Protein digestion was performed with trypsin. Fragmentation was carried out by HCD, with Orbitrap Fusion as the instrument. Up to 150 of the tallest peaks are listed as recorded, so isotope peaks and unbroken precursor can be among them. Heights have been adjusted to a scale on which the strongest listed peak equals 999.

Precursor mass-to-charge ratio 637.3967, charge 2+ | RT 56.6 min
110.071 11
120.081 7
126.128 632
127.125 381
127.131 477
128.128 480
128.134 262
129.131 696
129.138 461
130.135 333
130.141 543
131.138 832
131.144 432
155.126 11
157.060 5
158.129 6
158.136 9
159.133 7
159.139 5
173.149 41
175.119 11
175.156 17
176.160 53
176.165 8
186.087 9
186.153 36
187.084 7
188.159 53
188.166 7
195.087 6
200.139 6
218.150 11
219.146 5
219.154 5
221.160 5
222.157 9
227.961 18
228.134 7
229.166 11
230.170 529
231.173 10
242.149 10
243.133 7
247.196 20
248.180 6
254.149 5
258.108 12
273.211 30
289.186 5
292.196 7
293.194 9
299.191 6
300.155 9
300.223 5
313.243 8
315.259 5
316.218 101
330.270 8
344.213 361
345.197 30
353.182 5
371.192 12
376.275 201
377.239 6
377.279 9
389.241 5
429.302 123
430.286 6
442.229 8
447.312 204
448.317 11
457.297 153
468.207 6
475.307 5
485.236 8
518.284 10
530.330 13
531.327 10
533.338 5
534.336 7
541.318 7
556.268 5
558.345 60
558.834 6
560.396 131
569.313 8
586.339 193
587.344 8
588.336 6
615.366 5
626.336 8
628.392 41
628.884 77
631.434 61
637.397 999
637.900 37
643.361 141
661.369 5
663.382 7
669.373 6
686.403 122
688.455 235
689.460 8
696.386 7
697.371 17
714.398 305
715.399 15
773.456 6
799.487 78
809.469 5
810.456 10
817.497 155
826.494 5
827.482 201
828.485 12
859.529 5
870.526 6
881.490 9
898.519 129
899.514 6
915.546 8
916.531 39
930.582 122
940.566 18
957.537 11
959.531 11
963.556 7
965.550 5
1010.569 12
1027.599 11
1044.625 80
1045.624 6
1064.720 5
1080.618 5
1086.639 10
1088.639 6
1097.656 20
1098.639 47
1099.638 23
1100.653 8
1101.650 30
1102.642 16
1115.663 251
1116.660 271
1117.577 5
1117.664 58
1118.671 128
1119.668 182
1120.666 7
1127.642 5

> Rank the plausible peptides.
[TMT6plex]-NLEGALAK[TMT6plex] (confident, 99%)

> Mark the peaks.
637.397 p 2+, 131.138 tag reporter, 129.131 tag reporter, 126.128 tag reporter, 130.141 tag reporter, 230.170 tag ion, 128.128 tag reporter, 127.131 tag reporter, 129.138 tag reporter, 131.144 tag reporter, 127.125 tag reporter, 344.213 b1, 130.135 tag reporter, 714.398 b5, 128.134 tag reporter, 688.455 y5, 447.312 y2, 827.482 b6, 376.275 y1, 586.339 b3, 817.497 y6, 457.297 b2, 643.361 b4, 560.396 y3, 898.519 b7, 429.302 a2, 686.403 a5, 930.582 y7, 316.218 y4 2+, 799.487 y6-H2O, 628.884 p-NH3 2+, 631.434 y4, 558.345 a3, 628.392 p-H2O 2+, 637.900 p 2+ M+1, 697.371 b5-NH3, 715.399 b5 M+1, 828.485 b6 M+1, 371.192 internal LEGA, 258.108 internal EGA, 448.317 y2 M+1, 242.149 internal GAL, 231.173 tag ion M+1, 810.456 b6-NH3, 300.155 internal LEG, 377.279 y1 M+1, 881.490 b7-NH3, 689.460 y5 M+1, 626.336 b4-NH3, 587.344 b3 M+1, 569.313 b3-NH3, 696.386 b5-H2O, 243.133 internal LE, 430.286 y2-NH3, 870.526 a7, 809.469 b6-H2O, 615.366 a4

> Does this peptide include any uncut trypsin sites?
The peptide contains none.